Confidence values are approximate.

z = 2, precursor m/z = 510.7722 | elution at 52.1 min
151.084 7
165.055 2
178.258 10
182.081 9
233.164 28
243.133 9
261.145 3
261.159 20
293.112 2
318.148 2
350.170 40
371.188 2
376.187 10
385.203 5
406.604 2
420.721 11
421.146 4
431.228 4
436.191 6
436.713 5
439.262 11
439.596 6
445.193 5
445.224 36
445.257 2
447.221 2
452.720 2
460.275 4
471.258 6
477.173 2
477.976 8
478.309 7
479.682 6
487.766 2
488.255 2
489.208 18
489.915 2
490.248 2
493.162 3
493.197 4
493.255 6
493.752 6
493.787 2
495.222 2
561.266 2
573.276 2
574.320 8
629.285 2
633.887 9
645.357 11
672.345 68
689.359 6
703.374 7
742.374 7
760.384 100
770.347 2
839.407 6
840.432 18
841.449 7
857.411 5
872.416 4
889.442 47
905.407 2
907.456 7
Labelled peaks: 261.145 y2, 460.275 y4, 574.320 y5, 645.357 y6, 907.456 y8, 261.159 b2, 376.187 b3, 447.221 b4, 561.266 b5, 689.359 b6, 889.442 b8, 445.224 b8^2, 243.133 y2-18, 872.416 b8-17, 436.713 b8-17^2, 233.164 a2
Match: LFDANKAEL
Match confidence: 99%
Other possibilities: none
Elemental formula: C46H73N11O15; Precursor error: +1.1 ppm; Explained intensity: 31%; Cleavages seen: 8 of 8; From protein: Spectrin beta chain, non-erythrocytic 1 (SPTBN1, Q01082); Position in protein: 1376-1384; Taxon: Homo sapiens; Precursor neutral mass: 1019.530 Da; Order not fixed by the main ion series: none

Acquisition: Biological source: Homo sapiens. Immunopeptidomics atlas of medulloblastoma: HLA class I and class II peptides were immunoprecipitated from tumors of patients and sequenced by LC-MS/MS to find tumor-associated antigens, compared against a benign immunopeptidome database and integrated with transcriptomic and epigenetic data. Each tumor gives HLA class I and, for some, class II eluates, often with repeated injections. Recorded for this sample: material: brain tumor tissue; clinical group: medulloblastoma; extract: HLA class I immunoprecipitation (W6/32). Protease treatment was omitted before the peptides were measured. The fragmentation method was CID, and the measurements were made on Orbitrap Fusion Lumos.